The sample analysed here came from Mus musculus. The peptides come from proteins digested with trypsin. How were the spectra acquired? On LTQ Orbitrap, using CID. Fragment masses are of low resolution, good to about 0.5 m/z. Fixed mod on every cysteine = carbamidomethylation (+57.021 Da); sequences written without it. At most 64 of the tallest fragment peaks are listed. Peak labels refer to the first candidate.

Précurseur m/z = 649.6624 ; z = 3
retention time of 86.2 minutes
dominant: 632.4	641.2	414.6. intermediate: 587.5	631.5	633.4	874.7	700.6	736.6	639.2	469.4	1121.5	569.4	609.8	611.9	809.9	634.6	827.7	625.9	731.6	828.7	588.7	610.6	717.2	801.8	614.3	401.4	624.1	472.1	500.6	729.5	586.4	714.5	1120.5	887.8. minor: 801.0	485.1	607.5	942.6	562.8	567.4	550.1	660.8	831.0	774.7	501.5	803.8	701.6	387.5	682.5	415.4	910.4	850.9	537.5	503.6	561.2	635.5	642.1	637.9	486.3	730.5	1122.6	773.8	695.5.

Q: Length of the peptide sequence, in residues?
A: It contains 16 residues.

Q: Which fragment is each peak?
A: 401.4 (y3); 631.5 (y5); 827.7 (y7); 942.6 (y8); 472.1 (y8^2); 731.6 (y12^2); 729.5 (b6); 1120.5 (b9); 773.8 (b13^2)

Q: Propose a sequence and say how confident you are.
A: AEVWDQEFDPVMVILR
Probability: 0.99

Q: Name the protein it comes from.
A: E3 ubiquitin-protein ligase UBR3 (Ubr3, Q5U430), residues 856 to 871.

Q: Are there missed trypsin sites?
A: Zero missed sites.

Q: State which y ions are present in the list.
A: y3, y5, y7, y8 and y12.

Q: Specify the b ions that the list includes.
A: b6, b9 and b13.